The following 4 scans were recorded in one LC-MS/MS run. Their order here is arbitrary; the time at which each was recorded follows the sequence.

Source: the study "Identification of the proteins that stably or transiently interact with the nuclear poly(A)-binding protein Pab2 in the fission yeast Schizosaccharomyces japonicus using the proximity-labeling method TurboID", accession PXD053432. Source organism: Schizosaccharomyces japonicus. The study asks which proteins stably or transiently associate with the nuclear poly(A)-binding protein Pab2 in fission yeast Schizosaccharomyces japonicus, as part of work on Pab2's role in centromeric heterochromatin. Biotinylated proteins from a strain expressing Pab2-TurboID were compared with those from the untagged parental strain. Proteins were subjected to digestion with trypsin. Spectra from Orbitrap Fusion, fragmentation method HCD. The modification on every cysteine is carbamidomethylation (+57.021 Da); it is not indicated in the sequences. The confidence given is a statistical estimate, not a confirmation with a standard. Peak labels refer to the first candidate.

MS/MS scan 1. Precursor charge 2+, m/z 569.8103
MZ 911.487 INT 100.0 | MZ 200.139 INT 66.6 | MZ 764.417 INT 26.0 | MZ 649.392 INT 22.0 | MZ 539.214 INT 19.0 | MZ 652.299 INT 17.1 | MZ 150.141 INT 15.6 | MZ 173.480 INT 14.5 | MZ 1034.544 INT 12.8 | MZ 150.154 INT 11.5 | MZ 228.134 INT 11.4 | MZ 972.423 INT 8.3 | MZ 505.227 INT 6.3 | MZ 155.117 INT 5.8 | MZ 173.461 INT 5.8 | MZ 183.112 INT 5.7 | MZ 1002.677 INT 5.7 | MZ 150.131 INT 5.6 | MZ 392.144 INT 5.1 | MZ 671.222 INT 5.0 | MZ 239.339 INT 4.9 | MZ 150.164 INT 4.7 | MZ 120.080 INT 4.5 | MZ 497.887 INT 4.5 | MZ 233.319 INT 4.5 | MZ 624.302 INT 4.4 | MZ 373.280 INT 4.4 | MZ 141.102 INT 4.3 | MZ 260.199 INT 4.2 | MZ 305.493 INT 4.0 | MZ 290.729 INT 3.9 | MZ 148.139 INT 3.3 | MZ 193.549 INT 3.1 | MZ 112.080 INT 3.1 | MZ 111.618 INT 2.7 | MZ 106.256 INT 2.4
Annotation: 120.080 [immonium F], 200.139 [a2], 228.134 [b2], 260.199 [y2], 373.280 [y3], 392.144 [internal-DFE], 505.227 [internal-DFEI], 539.214 [internal-FDFE], 649.392 [y5], 764.417 [y6], 911.487 [y7]
Likeliest peptide: NIFDFEIIK
Confidence: confident
RT (min): 57.7

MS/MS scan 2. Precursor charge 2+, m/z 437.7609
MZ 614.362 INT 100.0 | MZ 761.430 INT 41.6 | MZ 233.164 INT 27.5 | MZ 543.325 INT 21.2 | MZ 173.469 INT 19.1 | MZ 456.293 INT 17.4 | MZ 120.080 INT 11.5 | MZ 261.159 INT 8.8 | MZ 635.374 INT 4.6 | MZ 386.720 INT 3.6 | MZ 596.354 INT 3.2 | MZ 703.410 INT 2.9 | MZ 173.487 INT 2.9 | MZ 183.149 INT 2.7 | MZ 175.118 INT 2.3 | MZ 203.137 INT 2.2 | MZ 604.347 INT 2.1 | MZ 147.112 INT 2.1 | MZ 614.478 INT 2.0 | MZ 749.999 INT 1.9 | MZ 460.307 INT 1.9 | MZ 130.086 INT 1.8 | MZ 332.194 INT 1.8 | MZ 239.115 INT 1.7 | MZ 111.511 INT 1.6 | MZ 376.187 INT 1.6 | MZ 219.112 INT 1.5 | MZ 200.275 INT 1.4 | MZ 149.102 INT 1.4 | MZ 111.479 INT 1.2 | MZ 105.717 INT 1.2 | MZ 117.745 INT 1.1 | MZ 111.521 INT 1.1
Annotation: 120.080 [immonium F], 175.118 [y1], 219.112 [internal-FA], 233.164 [a2], 261.159 [b2], 332.194 [b3], 456.293 [y4], 543.325 [y5], 596.354 [y6-18], 614.362 [y6], 761.430 [y7]
Likeliest peptide: IFASPIAR
Confidence: confident
RT (min): 31.8

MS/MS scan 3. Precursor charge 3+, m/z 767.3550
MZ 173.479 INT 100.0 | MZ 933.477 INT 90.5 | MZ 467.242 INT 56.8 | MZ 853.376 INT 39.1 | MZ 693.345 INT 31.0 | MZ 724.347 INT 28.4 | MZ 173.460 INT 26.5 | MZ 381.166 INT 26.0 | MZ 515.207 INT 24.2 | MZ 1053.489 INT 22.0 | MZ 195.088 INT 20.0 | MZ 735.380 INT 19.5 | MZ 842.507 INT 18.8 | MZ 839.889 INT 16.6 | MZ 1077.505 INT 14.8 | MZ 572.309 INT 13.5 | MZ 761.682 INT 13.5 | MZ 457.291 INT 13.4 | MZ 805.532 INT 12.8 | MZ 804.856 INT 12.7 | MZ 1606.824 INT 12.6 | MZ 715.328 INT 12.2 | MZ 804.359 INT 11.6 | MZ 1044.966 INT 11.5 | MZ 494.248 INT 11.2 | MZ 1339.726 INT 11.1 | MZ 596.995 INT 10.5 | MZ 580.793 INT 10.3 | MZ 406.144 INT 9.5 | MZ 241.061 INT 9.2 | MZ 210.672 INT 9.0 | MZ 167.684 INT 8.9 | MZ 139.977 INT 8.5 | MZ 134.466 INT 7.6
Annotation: 195.088 [b2], 381.166 [b3], 457.291 [y4], 467.242 [y8^2+], 494.248 [b4], 515.207 [internal-PTNSD], 572.309 [y5], 693.345 [b6], 724.347 [y13^2+], 735.380 [y6], 761.682 [prec-17^3+], 804.359 [y14^2+], 804.856 [y14^2+ iso1], 853.376 [b7], 933.477 [y8], 1044.966 [y18-17^2+], 1053.489 [y18^2+]
Likeliest peptide: GHWIQACPTNSDPTYDGKPR
Confidence: confident
RT (min): 26.7

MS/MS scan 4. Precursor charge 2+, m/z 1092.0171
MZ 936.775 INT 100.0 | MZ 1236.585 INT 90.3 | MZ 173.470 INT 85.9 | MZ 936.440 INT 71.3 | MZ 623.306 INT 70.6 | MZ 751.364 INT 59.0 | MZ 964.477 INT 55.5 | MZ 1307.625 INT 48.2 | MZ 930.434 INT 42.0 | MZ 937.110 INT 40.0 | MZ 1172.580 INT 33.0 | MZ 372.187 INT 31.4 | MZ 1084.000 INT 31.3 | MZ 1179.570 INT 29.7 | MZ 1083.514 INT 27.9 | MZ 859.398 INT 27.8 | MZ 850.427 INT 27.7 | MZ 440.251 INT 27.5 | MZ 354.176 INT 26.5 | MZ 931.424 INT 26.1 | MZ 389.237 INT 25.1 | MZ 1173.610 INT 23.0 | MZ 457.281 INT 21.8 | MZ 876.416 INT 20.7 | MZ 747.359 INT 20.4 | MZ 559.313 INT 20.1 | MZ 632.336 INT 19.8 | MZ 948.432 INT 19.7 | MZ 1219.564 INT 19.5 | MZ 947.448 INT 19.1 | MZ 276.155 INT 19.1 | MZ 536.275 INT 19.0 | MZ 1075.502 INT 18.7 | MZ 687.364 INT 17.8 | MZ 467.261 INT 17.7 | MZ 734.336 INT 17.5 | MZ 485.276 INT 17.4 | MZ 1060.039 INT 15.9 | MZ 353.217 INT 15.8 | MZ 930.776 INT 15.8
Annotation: 276.155 [y2], 354.176 [b4-18], 372.187 [b4], 389.237 [y3], 467.261 [b5-18], 485.276 [b5], 536.275 [y4], 623.306 [y5], 632.336 [b6], 687.364 [y6-64], 734.336 [y6-17], 747.359 [b7], 751.364 [y6], 850.427 [y7], 876.416 [b8], 930.434 [b9-17], 947.448 [b9], 964.477 [y8], 1075.502 [y9-17], 1083.514 [prec-17^2+], 1179.570 [y10], 1219.564 [b12], 1236.585 [y11], 1307.625 [y12]
Likeliest peptide: IGNSLFDEAGSQNVQSM(ox)IEK
Confidence: confident
RT (min): 41.8